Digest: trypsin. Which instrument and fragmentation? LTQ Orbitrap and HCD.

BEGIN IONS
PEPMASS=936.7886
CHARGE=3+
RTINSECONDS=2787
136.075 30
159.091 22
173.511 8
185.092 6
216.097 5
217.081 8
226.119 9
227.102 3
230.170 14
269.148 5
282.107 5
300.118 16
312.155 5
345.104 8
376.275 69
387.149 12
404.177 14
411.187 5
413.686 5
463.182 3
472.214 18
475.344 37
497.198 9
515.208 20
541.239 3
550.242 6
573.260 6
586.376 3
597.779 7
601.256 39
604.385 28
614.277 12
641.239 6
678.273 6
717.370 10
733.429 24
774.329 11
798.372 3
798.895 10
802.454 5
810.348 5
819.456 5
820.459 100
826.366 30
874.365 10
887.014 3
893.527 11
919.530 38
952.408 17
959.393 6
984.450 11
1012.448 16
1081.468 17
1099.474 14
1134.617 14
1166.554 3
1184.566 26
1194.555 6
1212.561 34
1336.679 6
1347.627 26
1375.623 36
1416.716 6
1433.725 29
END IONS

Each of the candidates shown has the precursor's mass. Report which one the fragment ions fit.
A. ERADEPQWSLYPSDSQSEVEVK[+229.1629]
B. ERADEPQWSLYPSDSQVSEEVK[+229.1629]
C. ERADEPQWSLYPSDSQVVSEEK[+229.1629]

B, that is, ERADEPQWSLYPSDSQVSEEVK[+229.1629]. Matching the b and y ions to the spectrum gives 18 for A, 20 for B and 17 for C.

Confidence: confident
Explained peaks:
m/z 376.275: y1+
m/z 475.344: y2+
m/z 604.385: y3+
m/z 733.429: y4+
m/z 820.459: y5+
m/z 919.530: y6+
m/z 1134.617: y8+
m/z 1336.679: y10+
m/z 1433.725: y11+
m/z 717.370: y11++
m/z 798.895: y12++
m/z 472.214: b4+
m/z 601.256: b5+
m/z 826.366: b7+
m/z 413.686: b7++
m/z 1012.448: b8+
m/z 1099.474: b9+
m/z 550.242: b9++
m/z 1212.561: b10+
m/z 1375.623: b11+
m/z 586.376: y3-H2O+
m/z 802.454: y5-H2O+
m/z 1081.468: b9-H2O+
m/z 541.239: b9-H2O++
m/z 1194.555: b10-H2O+
m/z 597.779: b10-H2O++
m/z 573.260: a5+
m/z 798.372: a7+
m/z 984.450: a8+
m/z 1184.566: a10+
m/z 1347.627: a11+
m/z 185.092: internal-PS
m/z 216.097: internal-SQ
m/z 217.081: internal-SE
m/z 226.119: internal-PQ
m/z 227.102: internal-EP
m/z 282.107: internal-PSD-H2O
m/z 300.118: internal-PSD
m/z 387.149: internal-PSDS
m/z 463.182: internal-YPSD
m/z 515.208: internal-PSDSQ
m/z 614.277: internal-PSDSQV
m/z 136.075: imm. Y
m/z 159.091: imm. W
m/z 230.170: intact tag